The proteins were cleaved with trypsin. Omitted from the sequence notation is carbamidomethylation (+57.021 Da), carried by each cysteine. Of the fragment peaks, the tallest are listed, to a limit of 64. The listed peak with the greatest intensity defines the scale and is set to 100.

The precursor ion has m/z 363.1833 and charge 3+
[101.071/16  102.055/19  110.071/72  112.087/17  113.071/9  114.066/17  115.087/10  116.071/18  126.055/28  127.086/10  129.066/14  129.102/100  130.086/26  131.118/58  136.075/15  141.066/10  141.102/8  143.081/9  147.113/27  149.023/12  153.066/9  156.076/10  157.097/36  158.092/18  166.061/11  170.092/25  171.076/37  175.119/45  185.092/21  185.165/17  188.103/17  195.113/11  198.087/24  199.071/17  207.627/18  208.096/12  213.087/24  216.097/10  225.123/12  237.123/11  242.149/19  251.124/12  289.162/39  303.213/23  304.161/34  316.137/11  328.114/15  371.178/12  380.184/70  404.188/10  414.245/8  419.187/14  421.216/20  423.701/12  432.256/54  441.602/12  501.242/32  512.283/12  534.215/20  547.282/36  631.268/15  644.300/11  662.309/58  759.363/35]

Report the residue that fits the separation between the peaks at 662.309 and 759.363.
Spacing 97.054 -> proline (P), residue mass 97.053.

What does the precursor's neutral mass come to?
1086.528 Da [(m/z − 1.00728) × 3].

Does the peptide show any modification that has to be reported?
The answer is no.

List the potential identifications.
LQSPDDERK (confidence 99%)

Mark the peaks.
ion	m/z
immonium Q	101.07
immonium E	102.06
immonium R-NH3	112.09
y1-H2O	129.10
y1-NH3	130.09
y1	147.11
y3-H2O^2	207.63
b2-NH3	225.12
b2	242.15
y2	303.21
internal PDD	328.11
y6-H2O^2	371.18
y6^2	380.18
y3-H2O	414.25
y7^2	423.70
y3	432.26
y4	547.28
y5-H2O	644.30
y5	662.31
y6	759.36

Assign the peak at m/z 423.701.
The ion y7^2 gives the peak at m/z 423.701; it corresponds to the last 7 residues (SPDDERK), charge 2+.

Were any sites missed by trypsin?
Missed sites: 1, after R8.

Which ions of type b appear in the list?
b2.

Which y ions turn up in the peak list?
y1, y2, y3, y4, y5, y6 and y7.